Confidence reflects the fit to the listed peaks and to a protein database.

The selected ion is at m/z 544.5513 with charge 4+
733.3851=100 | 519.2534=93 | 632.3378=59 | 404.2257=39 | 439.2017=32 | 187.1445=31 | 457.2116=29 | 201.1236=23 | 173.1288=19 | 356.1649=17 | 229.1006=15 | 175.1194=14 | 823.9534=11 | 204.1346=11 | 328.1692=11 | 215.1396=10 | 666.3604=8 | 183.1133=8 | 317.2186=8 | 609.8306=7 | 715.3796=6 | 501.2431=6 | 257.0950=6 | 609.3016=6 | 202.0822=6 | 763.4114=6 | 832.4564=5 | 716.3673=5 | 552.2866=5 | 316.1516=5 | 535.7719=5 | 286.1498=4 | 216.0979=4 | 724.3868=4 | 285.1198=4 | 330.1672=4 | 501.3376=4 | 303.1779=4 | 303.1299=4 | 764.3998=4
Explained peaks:
ion	m/z
a2	173.1288
b2-H2O	183.1133
b2	201.1236
y2	204.1346
y3	317.2186
y5	501.3376
y11++	609.8306
y13-NH3++	715.3796
y15++	823.9534
Call: LSNTLSLDIHENHSLALLGK
Conf.: highly likely, 90%
Modified residues: none
Chemical formula: C95H159N27O31
Calculated monoisotopic mass: 2174.1695 Da
Matched intensity: 15%
Backbone bonds with an ion: 6 of 19
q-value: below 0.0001
Taxon: Mus musculus
Measured neutral mass: 2174.176 Da

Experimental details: The sample was taken from Mus musculus. Sample conditions: strain: GAN-KP gastric cancer cells; material: extracellular vesicles from conditioned medium. Enzyme: trypsin. The experiment used Q Exactive as its mass spectrometer.